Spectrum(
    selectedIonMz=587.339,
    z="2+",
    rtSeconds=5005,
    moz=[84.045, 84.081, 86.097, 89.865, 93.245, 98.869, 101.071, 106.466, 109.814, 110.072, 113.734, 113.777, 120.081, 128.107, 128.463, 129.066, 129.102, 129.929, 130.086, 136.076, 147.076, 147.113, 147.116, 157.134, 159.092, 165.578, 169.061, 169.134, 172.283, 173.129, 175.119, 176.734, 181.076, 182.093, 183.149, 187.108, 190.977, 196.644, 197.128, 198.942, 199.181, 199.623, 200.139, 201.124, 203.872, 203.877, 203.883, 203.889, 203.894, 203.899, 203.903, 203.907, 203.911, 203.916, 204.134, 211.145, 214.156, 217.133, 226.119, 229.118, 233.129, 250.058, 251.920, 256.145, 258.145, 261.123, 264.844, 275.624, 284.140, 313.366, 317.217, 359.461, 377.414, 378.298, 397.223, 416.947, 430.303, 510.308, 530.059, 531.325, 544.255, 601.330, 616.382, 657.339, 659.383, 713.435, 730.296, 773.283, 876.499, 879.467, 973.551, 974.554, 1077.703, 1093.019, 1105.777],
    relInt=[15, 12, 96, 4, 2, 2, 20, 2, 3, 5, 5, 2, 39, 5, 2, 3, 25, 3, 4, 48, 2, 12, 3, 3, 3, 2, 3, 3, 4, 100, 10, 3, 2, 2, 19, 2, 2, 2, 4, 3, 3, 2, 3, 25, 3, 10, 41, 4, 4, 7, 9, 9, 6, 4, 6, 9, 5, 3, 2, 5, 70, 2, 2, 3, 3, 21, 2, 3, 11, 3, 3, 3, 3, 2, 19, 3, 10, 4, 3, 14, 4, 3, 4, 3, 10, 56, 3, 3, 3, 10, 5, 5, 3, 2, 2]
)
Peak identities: y1 +K (147.113), y2 +G (204.134), y3 +L (317.217), y4 +L (430.303), y5 +W (616.382), y6 +P (713.435), y7 +Y (876.499), y8 +P (973.551), b2 +TV (201.124), y1-H2O (129.102), y1-NH3 (130.086), y2-NH3 (187.108), a2 (173.129), internal PWL (397.223), internal PWLL (510.308), internal PYPW (544.255), internal PYPWL (657.339), imm(K-NH3) (84.081), imm(L/I) (86.097), imm(Y) (136.076), imm(W) (159.092), y8 isotope (974.554)
Matches:
1. TVPYPWLLGK [99%]
Mods: none
Formula: C59H88N12O13
Monoisotopic mass: 1172.6594 Da
Intensity explained: 47%
Cleavages seen: 8 of 9
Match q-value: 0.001
Precursor neutral mass: 1172.663 Da
Residues the ladder does not order: T1-V2

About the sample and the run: Digestion enzyme: trypsin. Data were collected on Q Exactive.